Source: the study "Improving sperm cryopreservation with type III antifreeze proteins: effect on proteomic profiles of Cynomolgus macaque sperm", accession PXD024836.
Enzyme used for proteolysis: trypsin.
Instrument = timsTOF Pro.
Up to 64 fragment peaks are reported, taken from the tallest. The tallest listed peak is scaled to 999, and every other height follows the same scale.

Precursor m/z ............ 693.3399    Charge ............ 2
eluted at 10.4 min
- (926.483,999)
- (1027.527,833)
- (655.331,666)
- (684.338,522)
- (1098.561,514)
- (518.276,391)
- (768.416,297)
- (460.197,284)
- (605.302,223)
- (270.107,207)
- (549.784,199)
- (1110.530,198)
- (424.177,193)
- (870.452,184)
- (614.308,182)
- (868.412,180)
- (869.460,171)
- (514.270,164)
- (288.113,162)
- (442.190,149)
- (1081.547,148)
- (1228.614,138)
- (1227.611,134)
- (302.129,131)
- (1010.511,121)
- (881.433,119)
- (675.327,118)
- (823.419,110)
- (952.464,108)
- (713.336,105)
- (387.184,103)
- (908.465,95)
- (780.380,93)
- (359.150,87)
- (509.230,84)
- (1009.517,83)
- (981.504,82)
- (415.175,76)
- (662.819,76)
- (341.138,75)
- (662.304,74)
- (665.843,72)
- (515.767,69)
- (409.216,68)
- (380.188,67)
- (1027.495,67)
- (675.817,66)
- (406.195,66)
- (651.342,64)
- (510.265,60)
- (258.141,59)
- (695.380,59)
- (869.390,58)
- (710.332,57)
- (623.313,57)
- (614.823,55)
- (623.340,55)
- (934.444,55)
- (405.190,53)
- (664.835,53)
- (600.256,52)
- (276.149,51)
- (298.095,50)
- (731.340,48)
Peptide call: GTEATGTLHLEEK - very strong
Modified residues: none | Precursor error: -13.1 ppm | Matched intensity: 80% | Bonds covered: 11 of 12 | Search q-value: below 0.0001 | Neutral mass: 1384.665 Da | Residues whose order the peaks leave open: E12-K13
Assigned peaks:
- (926.483,999) [y8]
- (1027.527,833) [y9]
- (655.331,666) [y5]
- (684.338,522) [parent-H2O(2+)]
- (1098.561,514) [y10]
- (518.276,391) [y4]
- (768.416,297) [y6]
- (460.197,284) [b5]
- (605.302,223) [y11-H2O(2+)]
- (270.107,207) [b3-H2O]
- (549.784,199) [y10(2+)]
- (1110.530,198) [b11]
- (424.177,193) [?]
- (870.452,184) [?]
- (614.308,182) [y11(2+)]
- (868.412,180) [b9]
- (869.460,171) [y7]
- (514.270,164) [y9(2+)]
- (288.113,162) [b3]
- (442.190,149) [b5-H2O]
- (1081.547,148) [y10-NH3]
- (1228.614,138) [y11+i]
- (1227.611,134) [y11]
- (302.129,131) [int(TEA)]
- (1010.511,121) [y9-NH3]
- (881.433,119) [?]
- (675.327,118) [?]
- (823.419,110) [?]
- (952.464,108) [?]
- (713.336,105) [b8-H2O]
- (387.184,103) [y3-H2O]
- (908.465,95) [y8-H2O]
- (780.380,93) [?]
- (359.150,87) [b4]
- (509.230,84) [int(HLEE)]
- (1009.517,83) [y9-H2O]
- (981.504,82) [b10]
- (415.175,76) [?]
- (662.819,76) [?]
- (341.138,75) [b4-H2O]
- (662.304,74) [?]
- (665.843,72) [?]
- (515.767,69) [?]
- (409.216,68) [int(GTLH)]
- (380.188,67) [int(HLE)]
- (1027.495,67) [?]
- (675.817,66) [?]
- (406.195,66) [?]
- (651.342,64) [?]
- (510.265,60) [?]
- (258.141,59) [y2-H2O]
- (695.380,59) [?]
- (869.390,58) [?]
- (710.332,57) [?]
- (623.313,57) [?]
- (614.823,55) [?]
- (623.340,55) [?]
- (934.444,55) [?]
- (405.190,53) [y3]
- (664.835,53) [y12(2+)]
- (600.256,52) [b7-H2O]
- (276.149,51) [y2]
- (298.095,50) [?]
- (731.340,48) [b8]